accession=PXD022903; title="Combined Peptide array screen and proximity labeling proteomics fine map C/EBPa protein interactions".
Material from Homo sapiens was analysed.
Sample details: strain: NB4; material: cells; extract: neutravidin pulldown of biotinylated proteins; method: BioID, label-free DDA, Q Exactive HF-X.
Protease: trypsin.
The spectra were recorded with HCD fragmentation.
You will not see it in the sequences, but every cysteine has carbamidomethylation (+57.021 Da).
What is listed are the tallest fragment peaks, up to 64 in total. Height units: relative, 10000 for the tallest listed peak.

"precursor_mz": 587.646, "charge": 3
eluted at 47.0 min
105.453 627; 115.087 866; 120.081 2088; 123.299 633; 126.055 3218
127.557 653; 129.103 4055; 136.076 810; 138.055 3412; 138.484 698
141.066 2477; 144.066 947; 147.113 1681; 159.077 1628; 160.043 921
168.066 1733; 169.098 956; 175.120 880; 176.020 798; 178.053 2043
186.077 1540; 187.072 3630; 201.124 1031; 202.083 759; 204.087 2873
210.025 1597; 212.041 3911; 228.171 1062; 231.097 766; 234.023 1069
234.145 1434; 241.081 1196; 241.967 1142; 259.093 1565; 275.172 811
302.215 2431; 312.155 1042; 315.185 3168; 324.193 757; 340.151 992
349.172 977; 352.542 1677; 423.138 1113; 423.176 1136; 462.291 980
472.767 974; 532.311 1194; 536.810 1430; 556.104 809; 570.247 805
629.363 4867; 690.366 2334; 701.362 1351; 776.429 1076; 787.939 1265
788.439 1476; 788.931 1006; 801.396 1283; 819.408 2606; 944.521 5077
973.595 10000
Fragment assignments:
147.113: y1 +K
275.172: y2 +Q
532.311: y5 +SGL
629.363: y6 +P
315.185: y6++
776.429: y7 +F
944.521: y9 +PA
472.767: y9++
536.810: y10++ +K
787.939: y15++
187.072: b2 +AD
129.103: y1-H2O
159.077: a2
120.081: Imm-F
788.439: y15++ 13C
Proposed peptide: ADSNTTVKPAFPSGLQK, probability 99%
Calculated mass: 1759.9105 Da
Matched intensity: 32%
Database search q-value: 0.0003
From protein: Protein lin-54 homolog (LIN54, Q6MZP7)
Species: Homo sapiens
Measured neutral mass: 1759.916 Da